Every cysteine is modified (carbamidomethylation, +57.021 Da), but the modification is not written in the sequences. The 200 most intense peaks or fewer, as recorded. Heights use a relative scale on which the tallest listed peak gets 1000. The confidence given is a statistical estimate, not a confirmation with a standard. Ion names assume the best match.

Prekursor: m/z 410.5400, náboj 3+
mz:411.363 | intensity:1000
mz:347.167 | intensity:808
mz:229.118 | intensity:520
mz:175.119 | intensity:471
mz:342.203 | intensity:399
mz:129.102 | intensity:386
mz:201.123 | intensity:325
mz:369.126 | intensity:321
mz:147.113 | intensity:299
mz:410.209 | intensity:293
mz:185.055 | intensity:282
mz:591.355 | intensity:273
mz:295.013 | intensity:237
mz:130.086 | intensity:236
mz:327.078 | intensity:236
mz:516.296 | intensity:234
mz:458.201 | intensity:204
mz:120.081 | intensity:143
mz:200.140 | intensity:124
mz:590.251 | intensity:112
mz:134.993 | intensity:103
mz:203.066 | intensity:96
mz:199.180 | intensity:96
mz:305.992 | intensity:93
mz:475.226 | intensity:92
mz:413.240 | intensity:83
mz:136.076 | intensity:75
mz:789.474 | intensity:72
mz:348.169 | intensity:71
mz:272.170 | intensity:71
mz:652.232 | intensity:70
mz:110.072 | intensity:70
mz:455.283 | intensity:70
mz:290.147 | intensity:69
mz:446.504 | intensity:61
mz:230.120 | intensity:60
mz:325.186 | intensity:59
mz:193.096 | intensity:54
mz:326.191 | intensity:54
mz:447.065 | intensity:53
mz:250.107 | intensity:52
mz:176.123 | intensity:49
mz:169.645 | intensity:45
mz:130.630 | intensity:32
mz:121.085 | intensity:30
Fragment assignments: y1 = 175.12; y2 = 290.15; y3 = 347.17; y4 = 475.23; y5 = 590.25; b2 = 229.12; b3 = 342.20; b4 = 455.28; y4-NH3 = 458.20; a2 = 201.12; y1 iso1 = 176.12; b2 iso1 = 230.12; y3 iso1 = 348.17
ID: VEILANDQGN[Deamidated]R (prob. 0.50); or VEIIANDQGN[Deamidated]R (prob. 0.50)
Leucine and isoleucine cannot be told apart here.

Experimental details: The material is from Homo sapiens. The peptides come from proteins digested with trypsin. MS/MS fragmentation: HCD.